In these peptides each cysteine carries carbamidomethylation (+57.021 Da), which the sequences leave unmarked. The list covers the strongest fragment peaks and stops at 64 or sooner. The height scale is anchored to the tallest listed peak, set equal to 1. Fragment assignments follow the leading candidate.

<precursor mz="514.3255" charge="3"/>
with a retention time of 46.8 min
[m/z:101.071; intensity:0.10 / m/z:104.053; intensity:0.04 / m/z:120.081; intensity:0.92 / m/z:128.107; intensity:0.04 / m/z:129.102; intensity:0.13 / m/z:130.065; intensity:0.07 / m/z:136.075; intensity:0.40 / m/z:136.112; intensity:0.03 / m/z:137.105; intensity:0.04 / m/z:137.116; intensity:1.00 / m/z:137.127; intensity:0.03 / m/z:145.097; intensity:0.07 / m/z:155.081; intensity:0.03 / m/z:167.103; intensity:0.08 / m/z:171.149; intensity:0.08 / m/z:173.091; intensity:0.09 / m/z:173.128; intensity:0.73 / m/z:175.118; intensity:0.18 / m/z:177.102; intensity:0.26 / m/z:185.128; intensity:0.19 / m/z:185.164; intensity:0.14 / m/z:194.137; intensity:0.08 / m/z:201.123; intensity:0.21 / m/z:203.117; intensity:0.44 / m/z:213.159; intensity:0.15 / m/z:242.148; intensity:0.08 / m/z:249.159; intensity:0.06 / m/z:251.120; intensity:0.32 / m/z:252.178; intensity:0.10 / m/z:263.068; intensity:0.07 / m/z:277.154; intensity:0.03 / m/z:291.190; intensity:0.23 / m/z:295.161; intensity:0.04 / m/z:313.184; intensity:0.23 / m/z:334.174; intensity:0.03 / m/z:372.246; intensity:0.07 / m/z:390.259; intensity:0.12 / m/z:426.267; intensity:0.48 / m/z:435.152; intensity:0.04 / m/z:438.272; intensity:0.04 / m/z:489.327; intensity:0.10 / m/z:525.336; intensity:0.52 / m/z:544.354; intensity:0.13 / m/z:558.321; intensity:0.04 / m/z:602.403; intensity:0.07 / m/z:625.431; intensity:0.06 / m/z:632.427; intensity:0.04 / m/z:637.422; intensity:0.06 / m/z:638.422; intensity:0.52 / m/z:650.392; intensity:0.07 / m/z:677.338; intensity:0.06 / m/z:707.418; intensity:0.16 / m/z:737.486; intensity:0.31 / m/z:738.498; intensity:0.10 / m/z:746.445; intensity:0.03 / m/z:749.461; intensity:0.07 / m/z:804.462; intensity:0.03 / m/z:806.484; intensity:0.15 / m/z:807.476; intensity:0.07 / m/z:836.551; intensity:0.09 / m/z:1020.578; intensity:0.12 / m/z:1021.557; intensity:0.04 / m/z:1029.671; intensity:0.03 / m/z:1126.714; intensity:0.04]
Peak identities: 104.053 [immonium M], 120.081 [immonium F], 185.128 [y1], 242.148 [y2], 251.120 [a2], 291.190 [internal K[Label:13C(6)15N(2)]PG], 313.184 [y3], 390.259 [internal PGK[Label:13C(6)15N(2)]V], 426.267 [y4], 489.327 [internal PGK[Label:13C(6)15N(2)]VV], 525.336 [y5], 638.422 [y6], 737.486 [y7], 804.462 [b7], 836.551 [y8], 1029.671 [y10], 1126.714 [y11]
Proposed peptide: FMK[Label:13C(6)15N(2)]PGK[Label:13C(6)15N(2)]VVLVLAGR[Label:13C(6)15N(4)]
Confidence in the match: 0.99
Could also be: n/a
Molecular formula: C53[13C]18H123N11[15N]8O15S | Monoisotopic mass: 1539.9533 Da | Error: +0.9 ppm | Protein match: Large ribosomal subunit protein eL27 (RPL27, P61353) | Position in protein: 4-17 | Organism: Homo sapiens | Residues the ladder does not order: F1-K3, G5-K6

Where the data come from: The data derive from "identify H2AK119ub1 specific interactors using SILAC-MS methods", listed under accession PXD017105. Origin (species): Homo sapiens. Conditions of this sample: strain: HEK293T; material: nuclear extract pull-down; extract: mononucleosome pull-down, in-gel digest; bait: H2AK119ub1 mononucleosome and unmodified H2A mononucleosome mixed. Peptides were generated by digestion with trypsin. The instrument was Q Exactive, and the fragmentation method was HCD.